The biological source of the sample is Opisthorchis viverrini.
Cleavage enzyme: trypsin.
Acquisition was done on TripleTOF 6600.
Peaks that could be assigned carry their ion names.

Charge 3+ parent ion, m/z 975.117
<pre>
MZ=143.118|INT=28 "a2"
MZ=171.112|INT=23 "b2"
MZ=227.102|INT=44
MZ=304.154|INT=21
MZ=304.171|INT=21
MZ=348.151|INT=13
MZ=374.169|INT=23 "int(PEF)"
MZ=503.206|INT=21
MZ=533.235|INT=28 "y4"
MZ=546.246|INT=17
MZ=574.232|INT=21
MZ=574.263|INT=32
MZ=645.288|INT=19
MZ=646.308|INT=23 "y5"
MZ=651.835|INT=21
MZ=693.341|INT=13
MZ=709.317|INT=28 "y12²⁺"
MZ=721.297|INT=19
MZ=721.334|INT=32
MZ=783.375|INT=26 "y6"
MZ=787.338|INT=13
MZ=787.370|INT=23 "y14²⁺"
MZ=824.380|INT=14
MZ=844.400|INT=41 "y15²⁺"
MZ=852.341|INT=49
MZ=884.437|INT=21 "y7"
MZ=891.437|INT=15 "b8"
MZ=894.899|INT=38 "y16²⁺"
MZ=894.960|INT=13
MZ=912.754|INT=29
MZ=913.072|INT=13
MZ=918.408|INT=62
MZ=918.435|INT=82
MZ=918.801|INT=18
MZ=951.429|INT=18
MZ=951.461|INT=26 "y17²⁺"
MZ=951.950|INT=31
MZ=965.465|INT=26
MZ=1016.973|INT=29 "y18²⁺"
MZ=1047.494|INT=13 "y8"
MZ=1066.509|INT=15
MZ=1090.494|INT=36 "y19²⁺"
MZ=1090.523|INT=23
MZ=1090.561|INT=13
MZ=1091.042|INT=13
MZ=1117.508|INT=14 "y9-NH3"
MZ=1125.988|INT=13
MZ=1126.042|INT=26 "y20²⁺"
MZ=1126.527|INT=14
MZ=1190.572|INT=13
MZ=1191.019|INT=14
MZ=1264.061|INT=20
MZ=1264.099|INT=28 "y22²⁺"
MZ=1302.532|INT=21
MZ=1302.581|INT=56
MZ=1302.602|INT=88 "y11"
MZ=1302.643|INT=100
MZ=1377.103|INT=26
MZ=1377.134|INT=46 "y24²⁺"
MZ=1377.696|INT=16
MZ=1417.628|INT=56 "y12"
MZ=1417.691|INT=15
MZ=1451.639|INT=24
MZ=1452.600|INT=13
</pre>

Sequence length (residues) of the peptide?
Number of residues: 26.

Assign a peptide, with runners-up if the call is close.
AVPEFEAFMLTNGVDPASYTHLNDER
Assignment confidence: very high, 99%

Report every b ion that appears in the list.
b2 and b8.

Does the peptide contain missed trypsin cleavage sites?
Zero.